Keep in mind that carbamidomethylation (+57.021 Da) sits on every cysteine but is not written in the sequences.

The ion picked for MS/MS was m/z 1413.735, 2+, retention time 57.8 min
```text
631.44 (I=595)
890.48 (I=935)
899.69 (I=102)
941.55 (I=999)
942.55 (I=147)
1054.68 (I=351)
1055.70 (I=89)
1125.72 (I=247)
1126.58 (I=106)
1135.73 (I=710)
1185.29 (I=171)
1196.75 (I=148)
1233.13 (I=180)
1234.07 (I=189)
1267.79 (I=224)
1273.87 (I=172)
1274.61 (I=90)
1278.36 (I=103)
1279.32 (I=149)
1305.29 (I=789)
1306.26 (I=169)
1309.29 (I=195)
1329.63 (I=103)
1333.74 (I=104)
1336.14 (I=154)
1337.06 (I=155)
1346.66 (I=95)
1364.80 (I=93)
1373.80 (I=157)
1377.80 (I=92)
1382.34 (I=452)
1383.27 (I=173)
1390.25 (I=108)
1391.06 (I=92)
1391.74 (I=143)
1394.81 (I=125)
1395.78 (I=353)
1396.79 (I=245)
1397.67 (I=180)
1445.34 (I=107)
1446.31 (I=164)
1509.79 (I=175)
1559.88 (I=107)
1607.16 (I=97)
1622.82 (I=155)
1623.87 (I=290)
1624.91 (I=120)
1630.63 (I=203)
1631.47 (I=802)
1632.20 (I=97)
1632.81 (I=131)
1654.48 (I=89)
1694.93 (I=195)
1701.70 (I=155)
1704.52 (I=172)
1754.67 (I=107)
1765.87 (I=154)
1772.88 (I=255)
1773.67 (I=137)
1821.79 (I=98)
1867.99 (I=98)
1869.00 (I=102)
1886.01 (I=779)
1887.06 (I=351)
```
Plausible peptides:
- VTGAEVPM[Oxidation]PYAANLEAAALPQIDDIIK | 0.90
Elemental formula: C126H204N30O41S
Theoretical neutral mass: 2825.4521 Da
Share of listed intensity explained: 43%
From protein: Pyruvate dehydrogenase E1 component subunit beta (CHLRE_16g677026v5, A8JBC6)
Protein positions: 321-347
Order not fixed by the main ion series: V1-E5, P7-Y10, P20-K27
Annotation: y8 = 941.55, y9 = 1054.68, y10 = 1125.72, y11 = 1196.75, y12 = 1267.79, y13 = 1396.79, y14 = 1509.79, y15 = 1623.87, y16 = 1694.93, y17 = 1765.87, y21 2+ = 1135.73, y22 2+ = 1185.29, b15 = 1559.88, b17 = 1701.70, b18 = 1772.88, b19 = 1886.01, b19-H2O = 1867.99, y8 isotope = 942.55, y9 isotope = 1055.70, y10 isotope = 1126.58, y13 isotope = 1397.67, y15 isotope = 1624.91, b19-H2O isotope = 1869.00, b19 isotope = 1887.06

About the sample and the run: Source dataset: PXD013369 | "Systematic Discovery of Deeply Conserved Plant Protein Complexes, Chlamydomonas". Sample organism: Chlamydomonas reinhardtii. Sample details: run type: fraction series; material: whole cells; fraction: 50. The digest was prepared with trypsin. Fragmentation technique: CID. Low-resolution MS/MS; allow 0.5 m/z on fragment masses.